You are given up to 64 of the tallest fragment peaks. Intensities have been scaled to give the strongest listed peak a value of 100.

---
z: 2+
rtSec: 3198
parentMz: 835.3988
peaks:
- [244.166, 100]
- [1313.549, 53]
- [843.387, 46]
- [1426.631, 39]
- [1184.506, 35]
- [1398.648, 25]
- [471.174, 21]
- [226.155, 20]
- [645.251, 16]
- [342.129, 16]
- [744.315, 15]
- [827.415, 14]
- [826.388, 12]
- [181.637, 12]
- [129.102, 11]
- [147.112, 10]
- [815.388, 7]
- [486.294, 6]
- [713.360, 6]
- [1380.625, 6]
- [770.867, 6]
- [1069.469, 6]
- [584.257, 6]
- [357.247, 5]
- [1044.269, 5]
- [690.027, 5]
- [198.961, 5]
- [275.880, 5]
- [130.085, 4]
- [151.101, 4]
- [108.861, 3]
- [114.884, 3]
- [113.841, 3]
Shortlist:
1. EDREDVVPEDELPK - 0.99
Mods: none
Chemical formula: C70H112N18O29
Theoretical neutral mass: 1668.7843 Da
Mass error: -0.7 ppm
Measured neutral mass: 1668.783 Da
Termini: one end was not made by the enzyme
Order taken from the database: R3-D5, P8-E9
Peak identities:
ion	m/z
y1 +K	147.112
y2 +P	244.166
y3 +L	357.247
y4 +E	486.294
y7 +PED	827.415
y12++	713.360
y13++ +D	770.867
b5	645.251
b6 +V	744.315
b7 +V	843.387
b9 +PE	1069.469
b10 +D	1184.506
b11 +E	1313.549
b12 +L	1426.631
y1-H2O	129.102
y1-NH3	130.085
y2-H2O	226.155
a7	815.388
parent-H2O++	826.388
int PED	342.129
int PEDE	471.174
int PEDEL	584.257

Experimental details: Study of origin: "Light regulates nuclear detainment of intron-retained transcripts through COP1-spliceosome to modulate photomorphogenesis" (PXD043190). Derived from Arabidopsis thaliana. Enzyme used for proteolysis: trypsin. For these measurements the instrument was Orbitrap Fusion and fragmentation was done by HCD.